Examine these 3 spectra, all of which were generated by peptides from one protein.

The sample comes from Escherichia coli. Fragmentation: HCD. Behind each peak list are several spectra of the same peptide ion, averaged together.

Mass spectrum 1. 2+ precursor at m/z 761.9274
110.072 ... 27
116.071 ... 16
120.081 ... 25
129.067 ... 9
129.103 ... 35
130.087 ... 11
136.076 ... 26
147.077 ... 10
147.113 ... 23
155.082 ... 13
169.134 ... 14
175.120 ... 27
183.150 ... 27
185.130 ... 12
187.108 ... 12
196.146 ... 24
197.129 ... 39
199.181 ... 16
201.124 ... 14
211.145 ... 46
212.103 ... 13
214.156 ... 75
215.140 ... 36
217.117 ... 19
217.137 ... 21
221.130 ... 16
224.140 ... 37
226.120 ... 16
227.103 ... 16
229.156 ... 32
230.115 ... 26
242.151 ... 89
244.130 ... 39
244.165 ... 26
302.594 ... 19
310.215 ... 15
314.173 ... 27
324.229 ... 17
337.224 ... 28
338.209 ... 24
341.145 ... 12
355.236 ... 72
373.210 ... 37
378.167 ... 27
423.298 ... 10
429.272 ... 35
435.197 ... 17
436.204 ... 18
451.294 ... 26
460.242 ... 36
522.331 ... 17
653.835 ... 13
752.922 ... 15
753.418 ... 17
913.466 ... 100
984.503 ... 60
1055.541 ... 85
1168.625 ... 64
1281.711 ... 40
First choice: QLIIAAPENISPEK
Estimated confidence: 99%
Peak labels: {"129.103": "y1-H2O", "130.087": "y1-NH3", "147.113": "y1", "185.130": "int. IA", "201.124": "int. IS", "214.156": "a2", "224.140": "b2-H2O", "227.103": "int. PE", "242.151": "b2", "337.224": "b3-H2O", "338.209": "b3-NH3", "341.145": "int. PEN", "355.236": "b3", "373.210": "y3", "451.294": "b4-NH3", "460.242": "y4", "522.331": "b5-NH3", "752.922": "p-H2O++", "753.418": "p-NH3++", "913.466": "y8", "984.503": "y9", "1055.541": "y10", "1168.625": "y11", "1281.711": "y12"}

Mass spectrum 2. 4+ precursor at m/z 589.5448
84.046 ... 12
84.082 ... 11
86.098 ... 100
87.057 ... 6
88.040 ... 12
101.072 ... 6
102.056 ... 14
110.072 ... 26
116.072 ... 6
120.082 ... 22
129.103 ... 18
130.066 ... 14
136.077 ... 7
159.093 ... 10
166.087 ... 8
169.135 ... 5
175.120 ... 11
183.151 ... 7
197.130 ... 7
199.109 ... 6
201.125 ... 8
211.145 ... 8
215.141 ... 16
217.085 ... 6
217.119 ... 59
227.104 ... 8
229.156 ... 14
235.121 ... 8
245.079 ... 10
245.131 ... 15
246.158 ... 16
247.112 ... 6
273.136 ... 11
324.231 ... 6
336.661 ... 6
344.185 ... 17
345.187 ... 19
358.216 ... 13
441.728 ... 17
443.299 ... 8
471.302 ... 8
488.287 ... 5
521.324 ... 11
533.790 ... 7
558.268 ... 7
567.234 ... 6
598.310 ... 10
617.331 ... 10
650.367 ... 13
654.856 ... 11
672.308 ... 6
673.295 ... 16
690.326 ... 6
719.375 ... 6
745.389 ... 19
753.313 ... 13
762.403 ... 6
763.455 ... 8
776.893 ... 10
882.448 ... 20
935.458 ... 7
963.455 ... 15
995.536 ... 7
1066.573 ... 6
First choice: QGKNFDIDELEALHQELEAR
Estimated confidence: 99%
Peak labels: {"84.046": "immonium E-H2O", "84.082": "immonium K-NH3", "86.098": "immonium L/I", "87.057": "immonium N", "88.040": "immonium D", "101.072": "a1", "102.056": "immonium E", "110.072": "immonium H", "120.082": "immonium F", "175.120": "y1", "217.085": "int. DE-CO", "245.079": "int. DE", "246.158": "y2", "336.661": "b6-H2O++", "441.728": "y7++", "488.287": "y4", "533.790": "y9++", "558.268": "b5-NH3", "598.310": "y10++", "617.331": "y5", "654.856": "y11++", "673.295": "b6-NH3", "690.326": "b6", "719.375": "y12++", "745.389": "y6", "776.893": "y13++", "882.448": "y7", "995.536": "y8", "1066.573": "y9"}

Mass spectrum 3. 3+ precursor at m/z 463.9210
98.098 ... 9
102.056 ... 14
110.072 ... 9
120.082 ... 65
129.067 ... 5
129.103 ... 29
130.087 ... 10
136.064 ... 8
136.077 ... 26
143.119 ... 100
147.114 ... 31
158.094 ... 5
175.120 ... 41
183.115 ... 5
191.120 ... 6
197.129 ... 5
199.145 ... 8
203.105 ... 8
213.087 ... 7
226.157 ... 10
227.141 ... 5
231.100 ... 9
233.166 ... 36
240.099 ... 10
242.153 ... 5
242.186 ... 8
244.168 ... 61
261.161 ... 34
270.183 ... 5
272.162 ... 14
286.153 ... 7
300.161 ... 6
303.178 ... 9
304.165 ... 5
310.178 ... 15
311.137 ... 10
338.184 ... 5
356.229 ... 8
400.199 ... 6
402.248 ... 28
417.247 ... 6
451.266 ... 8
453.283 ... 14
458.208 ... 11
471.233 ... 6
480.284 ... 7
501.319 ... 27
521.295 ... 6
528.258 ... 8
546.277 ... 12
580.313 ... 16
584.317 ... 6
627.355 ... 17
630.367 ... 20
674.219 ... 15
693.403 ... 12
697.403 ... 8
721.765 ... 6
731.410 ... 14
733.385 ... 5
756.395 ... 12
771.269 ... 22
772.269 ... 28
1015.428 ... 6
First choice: QQAFALTEVVQR
Estimated confidence: 99%
Peak labels: {"102.056": "immonium E", "120.082": "immonium F", "158.094": "y1-NH3", "175.120": "y1", "240.099": "b2-NH3", "286.153": "y2-NH3", "303.178": "y2", "311.137": "b3-NH3", "402.248": "y3", "458.208": "b4-NH3", "501.319": "y4", "528.258": "b5-H2O", "546.277": "b5", "630.367": "y5", "731.410": "y6"}

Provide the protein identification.
Chromosome partition protein MukB (mukB, P22523).

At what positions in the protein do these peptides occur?
QGKNFDIDELEALHQELEAR (546-565), QQAFALTEVVQR (955-966), QLIIAAPENISPEK (1429-1442).

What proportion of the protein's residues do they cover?
The peptides cover 46 of the 1486 residues, i.e. 3%.